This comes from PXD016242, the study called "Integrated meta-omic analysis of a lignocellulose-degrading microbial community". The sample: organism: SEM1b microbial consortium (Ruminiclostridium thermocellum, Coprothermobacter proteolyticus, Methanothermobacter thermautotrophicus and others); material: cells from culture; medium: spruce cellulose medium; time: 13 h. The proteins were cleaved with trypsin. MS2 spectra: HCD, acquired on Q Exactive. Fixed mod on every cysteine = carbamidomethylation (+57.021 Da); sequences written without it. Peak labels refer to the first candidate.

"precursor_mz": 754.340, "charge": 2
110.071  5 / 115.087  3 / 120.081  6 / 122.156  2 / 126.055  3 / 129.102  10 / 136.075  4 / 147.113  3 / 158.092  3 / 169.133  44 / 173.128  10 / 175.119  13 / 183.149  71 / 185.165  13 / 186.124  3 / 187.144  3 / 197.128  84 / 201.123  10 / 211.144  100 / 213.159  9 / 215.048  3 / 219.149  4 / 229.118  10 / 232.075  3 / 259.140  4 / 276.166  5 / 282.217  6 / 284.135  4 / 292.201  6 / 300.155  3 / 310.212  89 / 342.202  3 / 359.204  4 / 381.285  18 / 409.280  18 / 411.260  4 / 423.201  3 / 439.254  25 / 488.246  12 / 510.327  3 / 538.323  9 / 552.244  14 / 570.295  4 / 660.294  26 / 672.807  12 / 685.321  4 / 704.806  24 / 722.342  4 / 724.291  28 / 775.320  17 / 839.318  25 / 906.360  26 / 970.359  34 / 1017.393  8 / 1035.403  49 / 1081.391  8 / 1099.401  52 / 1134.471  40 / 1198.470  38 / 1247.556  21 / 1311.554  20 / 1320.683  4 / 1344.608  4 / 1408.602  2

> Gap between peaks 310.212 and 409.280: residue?
The distance between the peaks is 99.068, which fits the residue mass of valine (V), 99.068.

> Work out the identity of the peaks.
  175.12 y1
  276.17 y2
  423.20 y3
  552.24 y4
  724.29 y6
  839.32 y7
  970.36 y8
  1099.40 y9
  1198.47 y10
  1311.55 y11
  1408.60 y12
  704.81 y12 2+
  197.13 b2
  310.21 b3
  409.28 b4
  538.32 b5
  158.09 y1-NH3
  259.14 y2-NH3
  359.20 y3-CH4SO
  488.25 y4-CH4SO
  660.29 y6-CH4SO
  775.32 y7-CH4SO
  906.36 y8-CH4SO
  1035.40 y9-CH4SO
  1081.39 y9-H2O
  1134.47 y10-CH4SO
  1247.56 y11-CH4SO
  1344.61 y12-CH4SO
  672.81 y12-CH4SO 2+
  292.20 b3-H2O
  169.13 a2
  282.22 a3
  381.29 a4
  510.33 a5
  722.34 p-CH4SO 2+
  183.15 int(PL-CO)
  185.17 int(LV-CO)
  201.12 int(VE-CO)
  211.14 int(PL)
  213.16 int(LV)
  229.12 int(VE)
  342.20 int(LVE)
  439.25 int(PLVE)
  570.30 int(PLVEM)
  685.32 int(PLVEMD)

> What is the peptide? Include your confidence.
VPLVEMDGDEM[Oxidation]TR, firm

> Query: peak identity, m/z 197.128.
Ion: b2. m/z: 197.128. Corresponds to the first 2 residues (VP), charge 1+.